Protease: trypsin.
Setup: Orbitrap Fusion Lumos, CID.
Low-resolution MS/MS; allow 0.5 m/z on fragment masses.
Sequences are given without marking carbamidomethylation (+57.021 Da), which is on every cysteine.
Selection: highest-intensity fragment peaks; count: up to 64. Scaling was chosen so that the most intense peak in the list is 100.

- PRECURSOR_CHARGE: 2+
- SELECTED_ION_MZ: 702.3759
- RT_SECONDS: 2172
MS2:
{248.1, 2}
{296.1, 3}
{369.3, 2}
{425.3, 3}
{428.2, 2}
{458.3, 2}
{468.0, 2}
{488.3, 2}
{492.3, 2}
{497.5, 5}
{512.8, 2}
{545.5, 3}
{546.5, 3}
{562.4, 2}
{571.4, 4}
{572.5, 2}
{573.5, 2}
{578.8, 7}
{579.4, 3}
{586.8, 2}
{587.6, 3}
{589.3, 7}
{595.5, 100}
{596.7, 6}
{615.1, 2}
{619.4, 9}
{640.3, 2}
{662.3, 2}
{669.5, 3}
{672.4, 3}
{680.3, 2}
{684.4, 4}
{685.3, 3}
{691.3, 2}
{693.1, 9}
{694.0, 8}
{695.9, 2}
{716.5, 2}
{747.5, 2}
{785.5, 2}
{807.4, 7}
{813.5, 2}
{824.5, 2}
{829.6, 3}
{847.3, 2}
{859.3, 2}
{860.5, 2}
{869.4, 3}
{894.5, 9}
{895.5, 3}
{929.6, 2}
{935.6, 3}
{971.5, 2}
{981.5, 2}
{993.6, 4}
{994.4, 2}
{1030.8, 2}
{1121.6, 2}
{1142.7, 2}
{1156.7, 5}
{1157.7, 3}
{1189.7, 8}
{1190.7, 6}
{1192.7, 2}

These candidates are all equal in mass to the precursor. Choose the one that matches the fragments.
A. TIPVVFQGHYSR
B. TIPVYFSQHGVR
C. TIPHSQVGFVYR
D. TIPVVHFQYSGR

A
Totals of matched b and y ions: 14 for A, 8 for B, 4 for C and 8 for D.

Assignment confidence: confident
Peak annotations: y(3) 425.3, y(8) 2+ 497.5, y(4)-NH3 545.5, y(4) 562.4, y(10) 2+ 595.5, y(5) 619.4, p-H2O 2+ 693.1, y(6) 747.5, y(7) 894.5, y(7) isotope 895.5, y(8) 993.6, y(8) isotope 994.4, y(10) 1189.7, y(10) isotope 1190.7